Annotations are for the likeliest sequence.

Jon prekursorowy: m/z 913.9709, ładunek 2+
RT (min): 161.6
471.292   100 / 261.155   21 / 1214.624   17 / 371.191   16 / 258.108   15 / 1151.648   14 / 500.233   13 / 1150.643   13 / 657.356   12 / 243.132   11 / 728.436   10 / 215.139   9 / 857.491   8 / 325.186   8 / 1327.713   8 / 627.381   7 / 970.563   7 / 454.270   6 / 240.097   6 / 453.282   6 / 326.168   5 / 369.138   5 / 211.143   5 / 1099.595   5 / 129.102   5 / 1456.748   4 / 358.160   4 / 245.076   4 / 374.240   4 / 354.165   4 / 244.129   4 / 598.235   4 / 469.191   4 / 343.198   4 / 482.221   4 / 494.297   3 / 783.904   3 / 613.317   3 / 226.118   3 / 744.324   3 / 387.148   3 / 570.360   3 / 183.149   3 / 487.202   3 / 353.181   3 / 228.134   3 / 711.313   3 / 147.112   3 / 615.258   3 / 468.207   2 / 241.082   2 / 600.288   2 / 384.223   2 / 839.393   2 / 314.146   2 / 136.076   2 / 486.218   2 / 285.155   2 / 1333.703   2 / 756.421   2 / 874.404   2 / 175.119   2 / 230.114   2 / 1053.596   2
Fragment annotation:
129.102 y1-H2O
147.112 y1
183.149 int(PL-CO)
211.143 int(PL)
215.139 a2
228.134 int(LN)
230.114 int(EQ-CO)
240.097 int(EQ-H2O)
243.132 b2
244.129 y2-NH3
245.076 int(DE)
258.108 int(EQ)
261.155 y2
325.186 int(PLN)
343.198 a3
353.181 b3-H2O
354.165 b3-NH3
358.160 int(EID)
369.138 int(EQE-H2O)
371.191 b3
374.240 y3
387.148 int(EQE)
453.282 y4-H2O
454.270 y4-NH3
471.292 y4
482.221 b4-H2O
486.218 int(QEID)
487.202 int(EIDE)
500.233 b4
570.360 y5
613.317 b5
627.381 y6
711.313 b6-NH3
783.904 y14-H2O++
970.563 y9
1099.595 y10
1214.624 y11
1327.713 y12
1456.748 y13
Matches:
1. LEQEIDELETGVPLNK (99%)
Elemental formula: C79H131N19O30
Calculated monoisotopic mass: 1825.9309 Da
Error: -2.0 ppm
Cleavages seen: 12 of 15
Protein: Paralemmin 1b isoform X1 (palm1b, A0AC58GIN9)
Organism: Danio rerio
Measured neutral mass: 1825.927 Da
Residues whose order the peaks leave open: L1-E2, L8-T10

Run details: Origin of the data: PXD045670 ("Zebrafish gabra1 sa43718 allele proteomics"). Sample organism: Danio rerio. TCA precipitation, PreOmics iST tryptic digestion, C18 nanoLC (180 min gradient), Q Exactive Plus DDA top10 positive mode, label-free spectral counts. The sample: material: whole brain homogenate. Proteolysis: trypsin.